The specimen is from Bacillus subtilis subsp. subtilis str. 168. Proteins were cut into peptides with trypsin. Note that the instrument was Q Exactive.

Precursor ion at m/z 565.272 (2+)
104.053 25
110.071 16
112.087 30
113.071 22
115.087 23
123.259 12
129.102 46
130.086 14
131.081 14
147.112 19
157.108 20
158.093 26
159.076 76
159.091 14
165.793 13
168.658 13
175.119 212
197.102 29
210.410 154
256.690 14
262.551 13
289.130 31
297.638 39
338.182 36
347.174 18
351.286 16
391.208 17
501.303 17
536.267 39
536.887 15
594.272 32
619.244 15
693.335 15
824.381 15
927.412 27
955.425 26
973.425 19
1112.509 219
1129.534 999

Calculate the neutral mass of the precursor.
Neutral mass: 1128.529 Da; formula: (m/z − 1.00728) × 2.

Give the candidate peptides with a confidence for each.
RGNHEVMMR
Match probability: 99%

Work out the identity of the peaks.
104.053 = imm M, 110.071 = imm H, 112.087 = imm R-NH3, 157.108 = y1-H2O, 158.093 = y1-NH3, 175.119 = y1, 197.102 = b2-NH3, 289.130 = y2-NH3, 297.638 = b5^2, 347.174 = b6^2, 536.267 = y4, 594.272 = b5, 693.335 = b6, 824.381 = b7, 955.425 = b8, 973.425 = y8, 1129.534 = p

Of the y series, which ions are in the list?
y1, y4 and y8.